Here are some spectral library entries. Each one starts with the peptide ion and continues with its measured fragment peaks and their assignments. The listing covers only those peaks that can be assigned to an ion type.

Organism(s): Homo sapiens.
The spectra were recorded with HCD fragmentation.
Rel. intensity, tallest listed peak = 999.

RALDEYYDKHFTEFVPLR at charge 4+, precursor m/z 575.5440
	120.081=349 imm. F
	136.076=722 imm. Y
	175.119=310 y1
	193.132=91 y3²⁺
	285.135=87 HF internal
	288.204=91 y2
	341.230=72 b3
	368.230=164 y3-NH3
	385.257=999 y3
	456.257=483 b4
	484.325=147 y4
	557.305=96 a5
	585.300=581 b5
	631.394=274 y5
	637.302=187 b10-H2O²⁺
	748.364=176 b6
	760.436=142 y6
	834.890=76 b13²⁺
	861.485=141 y7
	1008.552=136 y8
	1026.455=138 b8
Estimated confidence: very high, 99%

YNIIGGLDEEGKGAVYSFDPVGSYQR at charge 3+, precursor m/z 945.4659
	120.081=35 imm. F
	136.076=340 imm. Y
	175.119=81 y1
	186.124=36 GK internal
	200.140=52 NI-CO internal
	228.135=57 NI internal
	245.077=33 DE internal
	250.119=57 a2
	261.088=100 b2-NH3
	278.114=999 b2
	341.220=26 NII internal
	343.162=32 GGLD internal
	346.176=64 y6-H2O²⁺
	363.203=22 a3
	374.121=22 DEE internal
	391.199=285 b3
	403.712=30 y7²⁺
	444.208=32 EEGK internal
	466.243=26 y3
	513.200=18 YSFD internal
	553.274=27 y4
	610.296=143 y5
	709.364=32 y6
	788.411=36 y7-H2O
	789.389=39 y7-NH3
	806.417=798 y7
	921.443=127 y8
	1068.512=66 y9
	1155.544=99 y10
	1166.052=23 y22²⁺
	1166.548=51 y22²⁺ 13C
	1318.608=156 y11
	1417.684=68 parent²⁺
	1488.711=29 y13
	1489.714=36 y13 13C
	1545.736=111 y14
	1546.739=143 y14 13C
	1730.850=22 y16
	1731.849=31 y16 13C
Estimated confidence: high, 90%

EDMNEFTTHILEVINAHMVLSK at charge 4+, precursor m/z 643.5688
	215.138=143 y4-NH3²⁺
	227.066=407 b2-H2O
	234.144=388 y2
	245.076=341 b2
	357.702=306 y6²⁺
	450.242=171 y8²⁺
	506.785=163 y9²⁺
	577.335=182 y5
	601.191=171 b5-H2O
	602.671=168 y16³⁺
	677.375=158 y12²⁺
	714.396=637 y6
	732.715=169 y19³⁺
	733.922=142 y13²⁺
	785.432=343 y7
	802.448=153 y14²⁺
	899.475=999 y8
	903.499=352 y16²⁺
	1012.557=154 y9
	1013.560=178 y9 13C
	1111.620=163 y10
	1240.665=151 y11
	1353.744=154 y12
Estimated confidence: very high, 99%

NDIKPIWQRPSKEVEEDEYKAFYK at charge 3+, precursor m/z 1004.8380
	230.077=371 b2
	242.185=65 IK internal
	310.176=76 y2
	315.167=47 a3
	343.161=319 b3
	457.245=66 y3
	528.282=96 y4
	681.398=35 b6
	890.790=94 y21³⁺
	928.488=112 y22³⁺
	948.481=56 y7
	998.844=60 parent-H2O³⁺
	999.174=182 parent-NH3³⁺
	1033.025=41 b17²⁺
	1063.511=40 y8
	1073.536=42 y17²⁺
	1097.537=31 b18²⁺
	1166.575=83 y18²⁺
	1223.125=40 y19²⁺
	1262.637=82 y20-H2O²⁺
	1271.642=999 y20²⁺
	1335.689=188 y21²⁺
Estimated confidence: very high, 99%